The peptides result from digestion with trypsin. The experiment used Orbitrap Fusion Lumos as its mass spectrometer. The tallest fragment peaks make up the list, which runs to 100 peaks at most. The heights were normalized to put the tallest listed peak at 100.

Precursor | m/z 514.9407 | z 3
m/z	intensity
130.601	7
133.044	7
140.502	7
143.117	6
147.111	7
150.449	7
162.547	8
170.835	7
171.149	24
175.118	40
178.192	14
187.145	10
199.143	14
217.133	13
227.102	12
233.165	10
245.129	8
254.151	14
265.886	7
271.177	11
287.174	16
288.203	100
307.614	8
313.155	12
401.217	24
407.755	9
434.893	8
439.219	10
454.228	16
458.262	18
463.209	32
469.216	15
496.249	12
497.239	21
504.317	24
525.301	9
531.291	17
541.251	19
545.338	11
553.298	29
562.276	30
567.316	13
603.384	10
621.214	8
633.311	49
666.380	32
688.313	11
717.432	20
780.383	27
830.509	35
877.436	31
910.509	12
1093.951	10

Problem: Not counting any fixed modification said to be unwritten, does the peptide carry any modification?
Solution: Yes, the peptide bears carbamidomethylation on C12.

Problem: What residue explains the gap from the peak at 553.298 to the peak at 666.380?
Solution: Gap 113.082: leucine or isoleucine (L/I), residue mass 113.084.

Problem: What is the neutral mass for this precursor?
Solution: Computed: 1541.800 Da. Method: (m/z − 1.00728) × 3.

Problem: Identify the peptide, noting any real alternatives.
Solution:
- VPENLLPFAVQC(cam)R: very high

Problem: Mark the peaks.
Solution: 175.118 = y1 +R, 463.209 = y3 +QC(cam), 562.276 = y4 +V, 633.311 = y5 +A, 780.383 = y6 +F, 877.436 = y7 +P, 439.219 = y7 2+, 553.298 = b5, 666.380 = b6 +L, 910.509 = b8 +PF, 525.301 = a5, 454.228 = int PENL, 567.316 = int PENLL, 133.044 = imm C(cam)